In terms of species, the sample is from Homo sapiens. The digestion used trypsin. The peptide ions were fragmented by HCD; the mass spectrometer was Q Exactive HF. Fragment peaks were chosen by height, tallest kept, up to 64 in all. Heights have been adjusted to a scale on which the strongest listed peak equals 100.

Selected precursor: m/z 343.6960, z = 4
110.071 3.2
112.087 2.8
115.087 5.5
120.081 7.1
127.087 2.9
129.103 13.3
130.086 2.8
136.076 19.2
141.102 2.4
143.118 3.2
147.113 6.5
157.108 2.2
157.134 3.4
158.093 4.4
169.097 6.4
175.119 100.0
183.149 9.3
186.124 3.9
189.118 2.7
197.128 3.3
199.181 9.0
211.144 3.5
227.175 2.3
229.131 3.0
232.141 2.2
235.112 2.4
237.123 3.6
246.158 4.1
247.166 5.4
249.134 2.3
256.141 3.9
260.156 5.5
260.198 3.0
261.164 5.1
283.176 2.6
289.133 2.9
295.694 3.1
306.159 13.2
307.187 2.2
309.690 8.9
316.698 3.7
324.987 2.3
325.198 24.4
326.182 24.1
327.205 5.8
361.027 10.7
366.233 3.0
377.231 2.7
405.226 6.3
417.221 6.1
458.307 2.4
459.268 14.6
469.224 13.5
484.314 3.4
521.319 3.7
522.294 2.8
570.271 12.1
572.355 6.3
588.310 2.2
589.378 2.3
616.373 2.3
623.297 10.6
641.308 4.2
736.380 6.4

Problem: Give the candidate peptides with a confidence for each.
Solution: KHGVVPLATYMR
Confidence: secure

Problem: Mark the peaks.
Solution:
110.07	imm. H
112.09	imm. R-NH3
136.08	imm. Y
157.11	y1-H2O
158.09	y1-NH3
175.12	y1
183.15	internal PL-CO
197.13	internal VP
211.14	internal PL
235.11	y3++
249.13	b2-NH3
261.16	b5++
289.13	y2-NH3
306.16	y2
309.69	b6++
366.23	b7++
405.23	b4-NH3
417.22	y7-H2O++
469.22	y3
521.32	b5
570.27	y4
623.30	y5-H2O
641.31	y5
736.38	y6-H2O